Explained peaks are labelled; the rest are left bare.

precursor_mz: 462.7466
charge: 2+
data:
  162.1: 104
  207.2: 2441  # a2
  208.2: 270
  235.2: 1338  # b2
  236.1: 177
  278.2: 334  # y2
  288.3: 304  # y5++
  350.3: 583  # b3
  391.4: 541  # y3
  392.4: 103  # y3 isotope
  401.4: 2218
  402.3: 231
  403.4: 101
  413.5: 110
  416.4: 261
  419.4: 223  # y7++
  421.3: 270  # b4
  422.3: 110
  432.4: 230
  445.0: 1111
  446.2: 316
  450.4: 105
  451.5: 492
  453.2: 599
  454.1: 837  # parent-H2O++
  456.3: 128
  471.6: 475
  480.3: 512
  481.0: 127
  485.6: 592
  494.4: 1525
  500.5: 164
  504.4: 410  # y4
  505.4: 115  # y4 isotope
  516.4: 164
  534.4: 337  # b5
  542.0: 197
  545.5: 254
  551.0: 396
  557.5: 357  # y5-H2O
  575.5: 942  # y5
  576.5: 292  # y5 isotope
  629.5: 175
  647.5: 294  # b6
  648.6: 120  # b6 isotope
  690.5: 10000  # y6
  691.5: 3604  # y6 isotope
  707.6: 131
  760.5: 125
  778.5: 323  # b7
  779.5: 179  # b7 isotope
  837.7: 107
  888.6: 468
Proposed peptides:
1. SFDAILMK | 0.99
Error: +0.0 ppm | Matched intensity: 67% | Bond coverage: 7 of 7 | Stretches of unproven order: none

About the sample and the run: Biological source: Selaginella moellendorffii. The digesting enzyme was trypsin. The spectra were recorded on Orbitrap Fusion Lumos. Expect fragment mass errors of up to 0.5 m/z.